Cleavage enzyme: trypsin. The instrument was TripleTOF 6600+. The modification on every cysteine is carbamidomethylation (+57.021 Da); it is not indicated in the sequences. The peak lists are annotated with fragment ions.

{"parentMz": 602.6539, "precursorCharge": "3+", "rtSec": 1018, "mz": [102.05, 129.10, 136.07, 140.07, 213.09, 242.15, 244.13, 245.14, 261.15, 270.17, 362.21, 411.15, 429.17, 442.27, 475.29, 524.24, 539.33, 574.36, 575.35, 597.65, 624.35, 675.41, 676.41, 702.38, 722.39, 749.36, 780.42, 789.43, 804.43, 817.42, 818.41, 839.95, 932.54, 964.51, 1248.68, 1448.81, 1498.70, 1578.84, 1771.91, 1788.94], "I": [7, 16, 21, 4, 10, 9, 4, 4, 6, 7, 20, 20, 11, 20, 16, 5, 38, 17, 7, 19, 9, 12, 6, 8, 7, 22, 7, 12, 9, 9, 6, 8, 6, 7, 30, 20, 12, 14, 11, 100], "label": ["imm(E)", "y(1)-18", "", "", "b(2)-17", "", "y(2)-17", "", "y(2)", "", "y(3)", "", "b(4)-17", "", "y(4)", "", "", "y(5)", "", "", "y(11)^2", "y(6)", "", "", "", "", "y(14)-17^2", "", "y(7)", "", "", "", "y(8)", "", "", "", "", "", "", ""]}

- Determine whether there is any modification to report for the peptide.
  No, none.

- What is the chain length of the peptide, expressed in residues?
  16 residues long.

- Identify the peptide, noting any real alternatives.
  {"QTESLSLDKETVLTNK": "99%"}

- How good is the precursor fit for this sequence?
  The m/z should be 602.6546 in theory, so the error is -1.1 ppm.

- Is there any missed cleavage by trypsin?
  Uncut after K9; total 1.

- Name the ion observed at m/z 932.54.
  The peak at m/z 932.54 is y(8): the last 8 residues (KETVLTNK), charge 1+.